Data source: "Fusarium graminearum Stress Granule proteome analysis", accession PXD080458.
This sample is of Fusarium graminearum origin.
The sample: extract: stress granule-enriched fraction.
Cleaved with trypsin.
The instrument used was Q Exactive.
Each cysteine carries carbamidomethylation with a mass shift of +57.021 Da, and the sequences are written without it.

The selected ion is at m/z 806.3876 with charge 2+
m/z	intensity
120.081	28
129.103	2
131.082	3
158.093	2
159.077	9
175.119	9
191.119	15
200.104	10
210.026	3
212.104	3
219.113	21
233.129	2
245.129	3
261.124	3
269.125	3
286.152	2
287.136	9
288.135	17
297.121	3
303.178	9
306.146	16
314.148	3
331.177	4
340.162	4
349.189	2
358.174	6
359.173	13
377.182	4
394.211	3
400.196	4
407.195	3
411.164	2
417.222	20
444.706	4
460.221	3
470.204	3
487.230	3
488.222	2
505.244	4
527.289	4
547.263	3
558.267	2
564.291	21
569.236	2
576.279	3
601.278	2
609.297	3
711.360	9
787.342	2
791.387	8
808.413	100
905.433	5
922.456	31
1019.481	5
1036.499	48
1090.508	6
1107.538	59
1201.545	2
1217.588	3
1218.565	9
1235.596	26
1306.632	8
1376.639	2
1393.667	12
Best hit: FASAQANNPFFNQR, probability 0.99
Calculated mass: 1610.7590 Da
Precursor mass error: +1.0 ppm
Share of listed intensity explained: 91%
Backbone bonds with an ion: 12 of 13
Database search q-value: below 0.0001
Source protein: J domain-containing protein (FUG_LOCUS55185, A0A2H3G7M6)
Organism: Gibberella zeae
Observed mass: 1610.761 Da
Order not fixed by the main ion series: F1-A2
Peaks accounted for:
- y6, 808.413
- y9, 1107.538
- y8, 1036.499
- y7, 922.456
- immonium F, 120.081
- y10, 1235.596
- y4, 564.291
- b2, 219.113
- y3, 417.222
- b3-H2O, 288.135
- b3, 306.146
- a2, 191.119
- b4-H2O, 359.173
- y12, 1393.667
- int(AQ), 200.104
- y2, 303.178
- y1, 175.119
- int(AS), 159.077
- y5, 711.360
- y10-NH3, 1218.565
- int(SAQ), 287.136
- y11, 1306.632
- y6-NH3, 791.387
- y9-NH3, 1090.508
- int(ASAQ), 358.174
- y8-NH3, 1019.481
- y7-NH3, 905.433
- b5, 505.244
- y3-NH3, 400.196
- b4, 377.182
- int(NP), 212.104
- b5-H2O, 487.230
- b6, 576.279
- int(PF), 245.129
- int(AS-CO), 131.082
- int(SAQ-H2O), 269.125
- y4-NH3, 547.263
- int(QAN), 314.148
- b6-H2O, 558.267
- b8-NH3, 787.342
- a4, 349.189
- y12-NH3, 1376.639
- y2-NH3, 286.152
- y1-NH3, 158.093